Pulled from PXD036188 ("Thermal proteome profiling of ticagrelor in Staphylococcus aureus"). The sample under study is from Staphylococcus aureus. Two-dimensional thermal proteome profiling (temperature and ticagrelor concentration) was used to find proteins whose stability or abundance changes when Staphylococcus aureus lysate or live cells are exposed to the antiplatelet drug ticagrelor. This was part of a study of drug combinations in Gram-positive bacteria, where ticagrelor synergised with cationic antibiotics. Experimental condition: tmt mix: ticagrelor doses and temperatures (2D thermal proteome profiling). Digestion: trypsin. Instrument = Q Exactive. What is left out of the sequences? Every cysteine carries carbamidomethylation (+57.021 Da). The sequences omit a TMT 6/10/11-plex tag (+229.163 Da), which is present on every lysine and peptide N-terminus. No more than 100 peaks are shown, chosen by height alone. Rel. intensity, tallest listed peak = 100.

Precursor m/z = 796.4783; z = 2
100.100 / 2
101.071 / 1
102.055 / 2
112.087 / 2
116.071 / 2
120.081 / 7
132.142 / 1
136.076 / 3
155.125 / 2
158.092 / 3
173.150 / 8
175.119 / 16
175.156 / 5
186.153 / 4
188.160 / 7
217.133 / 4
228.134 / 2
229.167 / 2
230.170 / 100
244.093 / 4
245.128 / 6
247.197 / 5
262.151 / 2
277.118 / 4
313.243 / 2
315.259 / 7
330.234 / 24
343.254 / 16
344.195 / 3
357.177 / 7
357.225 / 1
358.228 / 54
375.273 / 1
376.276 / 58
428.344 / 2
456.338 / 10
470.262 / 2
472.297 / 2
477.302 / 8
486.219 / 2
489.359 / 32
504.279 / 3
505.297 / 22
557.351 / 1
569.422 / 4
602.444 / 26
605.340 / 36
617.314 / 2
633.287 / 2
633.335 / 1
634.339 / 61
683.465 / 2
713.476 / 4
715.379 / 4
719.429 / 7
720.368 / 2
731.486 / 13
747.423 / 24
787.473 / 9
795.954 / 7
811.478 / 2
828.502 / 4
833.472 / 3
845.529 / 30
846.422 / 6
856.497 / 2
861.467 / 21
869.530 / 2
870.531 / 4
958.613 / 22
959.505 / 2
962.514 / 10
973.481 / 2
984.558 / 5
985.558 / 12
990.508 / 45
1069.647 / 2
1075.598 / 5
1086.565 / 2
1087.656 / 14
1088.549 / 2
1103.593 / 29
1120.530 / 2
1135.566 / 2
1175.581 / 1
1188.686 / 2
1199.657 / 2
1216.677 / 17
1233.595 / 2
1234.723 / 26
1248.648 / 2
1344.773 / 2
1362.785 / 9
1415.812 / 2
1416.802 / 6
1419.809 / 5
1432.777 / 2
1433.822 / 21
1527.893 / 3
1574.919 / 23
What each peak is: 230.170: whole tag, 634.339: b3, 376.276: y1, 358.228: b1, 990.508: b6, 489.359: y2, 845.529: y5, 1103.593: b7, 602.444: y3, 1234.723: y8, 747.423: b4, 330.234: a1, 958.613: y6, 505.297: b2, 861.467: b5, 1216.677: b8, 1087.656: y7, 731.486: y4, 962.514: a6, 787.473: prec-H2O++, 477.302: a2, 120.081: imm F, 719.429: a4, 357.177: int EIN, 1075.598: a7, 828.502: y5-NH3, 713.476: y4-H2O, 244.093: int NE, 277.118: int FE, 833.472: a5, 1086.565: b7-NH3, 973.481: b6-NH3, 1069.647: y7-H2O, 102.055: imm E, 470.262: int INEL, 486.219: int EINE, 228.134: int IN, 617.314: b3-NH3, 1199.657: b8-NH3, 1188.686: a8, 101.071: imm Q
Best candidate: QFEINELLK [confident]
Formula: C68[13C]8H124N14[15N]2O20
Calculated monoisotopic mass: 1590.9387 Da
Matched intensity: 70%
Backbone bonds with an ion: 8 of 8
Residues the ladder does not order: none